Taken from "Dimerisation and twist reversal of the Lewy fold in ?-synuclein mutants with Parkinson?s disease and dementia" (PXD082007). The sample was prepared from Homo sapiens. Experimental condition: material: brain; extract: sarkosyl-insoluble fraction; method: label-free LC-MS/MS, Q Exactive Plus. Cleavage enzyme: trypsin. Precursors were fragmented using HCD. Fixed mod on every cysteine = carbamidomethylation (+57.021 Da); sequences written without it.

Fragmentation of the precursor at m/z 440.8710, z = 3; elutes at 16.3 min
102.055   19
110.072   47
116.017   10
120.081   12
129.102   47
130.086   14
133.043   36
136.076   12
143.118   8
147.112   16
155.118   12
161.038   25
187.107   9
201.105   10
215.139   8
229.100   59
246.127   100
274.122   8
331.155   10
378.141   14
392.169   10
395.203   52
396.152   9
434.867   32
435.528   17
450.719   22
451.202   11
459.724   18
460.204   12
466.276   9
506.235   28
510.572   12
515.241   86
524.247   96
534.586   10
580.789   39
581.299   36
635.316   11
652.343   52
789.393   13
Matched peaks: immonium E 102.06, immonium H 110.07, y1-H2O 129.10, y1-NH3 130.09, a1 133.04, immonium Y 136.08, y1 147.11, a2 246.13, b2 274.12, EEH-H2O internal 378.14, y6 2+ 395.20, EEH internal 396.15, precursor-H2O 3+ 434.87, y7-H2O 2+ 450.72, y7 2+ 459.72, y3 466.28, ADRY internal 506.24, y8-H2O 2+ 515.24, y8 2+ 524.25, y9 2+ 580.79, y4 581.30, y5-NH3 635.32, y5 652.34, y6 789.39
Putative peptide: CIEEHADRYK 99%
Mods: only the fixed ones
Molecular formula: C55H85N17O19S
Calculated monoisotopic mass: 1319.5928 Da
Mass error: -1.3 ppm
Matched intensity: 78%
Backbone bonds with an ion: 8 of 9
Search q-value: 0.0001
From protein: Unconventional myosin-Va (MYO5A, Q9Y4I1)
Measured neutral mass: 1319.591 Da